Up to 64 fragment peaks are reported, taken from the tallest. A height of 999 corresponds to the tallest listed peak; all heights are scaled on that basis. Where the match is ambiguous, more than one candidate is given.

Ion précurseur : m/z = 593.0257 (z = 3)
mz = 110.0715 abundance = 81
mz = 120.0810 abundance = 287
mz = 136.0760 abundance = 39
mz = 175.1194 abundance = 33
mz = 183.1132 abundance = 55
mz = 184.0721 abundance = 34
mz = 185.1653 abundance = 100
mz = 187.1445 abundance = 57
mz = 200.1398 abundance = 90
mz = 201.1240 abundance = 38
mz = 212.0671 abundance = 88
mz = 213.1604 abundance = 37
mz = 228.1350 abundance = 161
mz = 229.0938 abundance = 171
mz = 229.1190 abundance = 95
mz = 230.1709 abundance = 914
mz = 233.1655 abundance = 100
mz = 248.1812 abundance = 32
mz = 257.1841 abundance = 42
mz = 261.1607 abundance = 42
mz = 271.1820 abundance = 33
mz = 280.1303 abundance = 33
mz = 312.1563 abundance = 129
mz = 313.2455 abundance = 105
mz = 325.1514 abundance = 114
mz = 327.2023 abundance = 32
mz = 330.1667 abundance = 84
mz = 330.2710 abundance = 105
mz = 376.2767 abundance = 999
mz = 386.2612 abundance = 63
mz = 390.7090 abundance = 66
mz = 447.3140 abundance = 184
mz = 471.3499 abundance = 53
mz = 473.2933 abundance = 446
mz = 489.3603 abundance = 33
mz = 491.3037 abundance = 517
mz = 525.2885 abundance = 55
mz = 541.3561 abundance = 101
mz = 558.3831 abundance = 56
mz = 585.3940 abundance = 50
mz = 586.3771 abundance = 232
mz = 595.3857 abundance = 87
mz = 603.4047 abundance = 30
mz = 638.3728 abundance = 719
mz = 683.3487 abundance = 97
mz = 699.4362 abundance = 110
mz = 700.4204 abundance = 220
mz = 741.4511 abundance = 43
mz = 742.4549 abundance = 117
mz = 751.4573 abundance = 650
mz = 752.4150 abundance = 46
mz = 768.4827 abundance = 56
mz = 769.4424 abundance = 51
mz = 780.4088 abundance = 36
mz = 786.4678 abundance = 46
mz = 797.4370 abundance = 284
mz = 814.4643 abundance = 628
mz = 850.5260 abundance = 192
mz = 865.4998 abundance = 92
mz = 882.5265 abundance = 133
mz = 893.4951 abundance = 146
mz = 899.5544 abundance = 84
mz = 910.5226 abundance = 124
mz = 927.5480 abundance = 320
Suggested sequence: DK(+229.16)LNNLVLFDK(+229.16)
Assignment confidence: 99%
Lower-ranked matches: none in contention
Modified residues: a TMT 6/10/11-plex tag on K2 and a TMT 6/10/11-plex tag on K11
Monoisotopic mass: 1776.0551 Da
Measured neutral mass: 1776.055 Da
Peaks accounted for: y1 376.2767 | y2 491.3037 | y3 638.3728 | y4 751.4573 | y5 850.5260 | b2 473.2933 | b3 586.3771 | b4 700.4204 | b5 814.4643 | b6 927.5480 | b5-17 797.4370 | b6-17 910.5226 | a3 558.3831 | a5 786.4678 | a6 899.5544 | int LV-28 185.1653 | int LN-28 200.1398 | int LV 213.1604 | int LN 228.1350 | int NN 229.0938 | int LF-28 233.1655 | int LF 261.1607 | int NLV 327.2023 | int K(+229.16)L 471.3499 | int K(+229.16)LN 585.3940 | int K(+229.16)LNN 699.4362 | imm F 120.0810 | cleaved tag 230.1709

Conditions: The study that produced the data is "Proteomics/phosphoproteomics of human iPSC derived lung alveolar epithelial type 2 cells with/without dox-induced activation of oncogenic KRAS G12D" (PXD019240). The sample was prepared from Homo sapiens. Sample conditions: strain: iPSC line with NKX2-1 GFP and SFTPC tdTomato reporters; material: iPSC-derived alveolar epithelial type 2 cells; genotype: doxycycline-inducible KRAS G12D in AAVS1; extract: whole proteome; tmt mix: doxycycline vs vehicle. The digest was prepared with trypsin. Tandem mass spectra were obtained on Q Exactive HF-X. Charge deconvolution was applied to those fragments whose charge was readable.